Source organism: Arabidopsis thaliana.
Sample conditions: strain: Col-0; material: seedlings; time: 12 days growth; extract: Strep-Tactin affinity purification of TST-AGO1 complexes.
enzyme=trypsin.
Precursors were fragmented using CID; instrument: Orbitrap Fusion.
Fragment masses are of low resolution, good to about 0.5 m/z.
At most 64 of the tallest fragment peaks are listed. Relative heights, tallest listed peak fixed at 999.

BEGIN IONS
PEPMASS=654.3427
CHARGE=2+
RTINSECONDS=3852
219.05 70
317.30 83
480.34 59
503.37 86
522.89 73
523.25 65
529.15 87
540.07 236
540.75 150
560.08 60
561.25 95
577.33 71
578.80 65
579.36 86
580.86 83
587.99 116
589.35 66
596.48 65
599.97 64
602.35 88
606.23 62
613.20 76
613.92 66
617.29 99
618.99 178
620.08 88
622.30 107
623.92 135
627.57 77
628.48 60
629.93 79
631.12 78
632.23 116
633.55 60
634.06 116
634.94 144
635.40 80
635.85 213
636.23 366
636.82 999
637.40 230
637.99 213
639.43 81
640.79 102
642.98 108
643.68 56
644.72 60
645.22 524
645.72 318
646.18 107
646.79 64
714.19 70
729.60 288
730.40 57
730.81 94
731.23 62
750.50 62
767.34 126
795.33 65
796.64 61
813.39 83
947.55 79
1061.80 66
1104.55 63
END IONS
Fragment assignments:
y3 +LGK	317.30
y5 +LV	529.15
y7 +TV	729.60
y9 +SM	947.55
b5	579.36
b10	1104.55
y11-H2O++	587.99
b5-H2O	561.25
a2	219.05
precursor-H2O++	645.22
ID: DMNSMTVLVLGK
Est. probability: 99%
Modifications: none | Molecular formula: C55H98N14O18S2 | Monoisotopic mass: 1306.6625 Da | Error: +6.4 ppm | Cleavages seen: 5 of 11 | Precursor neutral mass: 1306.671 Da | Stretches of unproven order: D1-N3, S4-M5, T6-V7, L8-V9, G11-K12